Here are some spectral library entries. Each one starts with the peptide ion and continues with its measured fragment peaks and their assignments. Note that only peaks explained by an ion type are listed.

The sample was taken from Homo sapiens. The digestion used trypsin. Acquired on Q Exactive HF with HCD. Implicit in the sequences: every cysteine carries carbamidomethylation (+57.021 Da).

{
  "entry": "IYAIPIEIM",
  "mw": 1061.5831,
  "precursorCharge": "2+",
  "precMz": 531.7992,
  "peak_mz": [102.0555, 104.0532, 136.0757, 150.0585, 183.1496, 211.1443, 249.1598, 263.1418, 277.1547, 340.1860, 348.1927, 445.2446, 453.2719, 461.2744],
  "ab": [164, 157, 307, 713, 513, 484, 373, 100, 646, 1000, 778, 117, 120, 103],
  "assignment": ["imm(E)", "imm(M)", "imm(Y)", "y1", "internal IP-CO", "internal IP", "a2", "y2", "b2", "internal PIE", "b3", "internal YAIP", "internal IPIE", "b4"]
}
Conf.: 98%

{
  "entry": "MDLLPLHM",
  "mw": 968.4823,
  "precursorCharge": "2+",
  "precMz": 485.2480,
  "peak_mz": [104.0533, 110.0717, 183.1492, 199.1806, 201.1236, 211.1441, 219.0799, 227.1755, 229.1184, 247.0748, 251.1504, 269.1066, 287.1171, 324.2281, 332.1640, 342.2024, 348.2030, 360.1587, 400.2017, 461.2881, 479.2438, 497.2542, 610.3384, 723.4212, 838.4488],
  "ab": [554, 566, 69, 71, 52, 41, 225, 26, 76, 685, 70, 118, 1000, 27, 26, 25, 239, 192, 89, 49, 70, 555, 121, 32, 48],
  "assignment": ["imm(M)", "imm(H)", "internal LP-CO", "internal LL-CO", "internal DL-CO", "internal LP", "a2", "internal LL", "internal DL", "b2", "internal LH", "y2-H2O", "y2", "internal LLP", "a3", "internal DLL", "internal PLH", "b3", "y3", "internal LPLH", "y4-H2O", "y4", "y5", "y6", "y7"]
}
Conf.: 99%

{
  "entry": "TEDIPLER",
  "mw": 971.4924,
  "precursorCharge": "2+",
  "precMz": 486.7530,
  "peak_mz": [102.0556, 175.1191, 183.1493, 203.1028, 211.1436, 213.0872, 231.0978, 245.0777, 257.6530, 287.1354, 328.1143, 340.1873, 346.1244, 417.2450, 497.2725, 514.2987, 627.3829, 742.4103],
  "ab": [68, 325, 125, 649, 61, 50, 373, 70, 43, 38, 88, 35, 548, 40, 144, 1000, 333, 492],
  "assignment": ["imm(E)", "y1", "internal IP-CO", "a2", "internal IP", "b2-H2O", "b2", "internal ED", "y4++", "y2-NH3", "b3-H2O", "internal PLE", "b3", "y3", "y4-NH3", "y4", "y5", "y6"]
}
Conf.: 99%

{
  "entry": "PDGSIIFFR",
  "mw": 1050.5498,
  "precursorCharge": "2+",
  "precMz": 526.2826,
  "peak_mz": [120.0810, 175.1190, 213.0871, 469.2543, 582.3425, 839.4770, 954.5040],
  "ab": [977, 206, 199, 167, 190, 540, 1000],
  "assignment": ["imm(F)", "y1", "b2", "y3", "y4", "y7", "y8"]
}
Conf.: 99%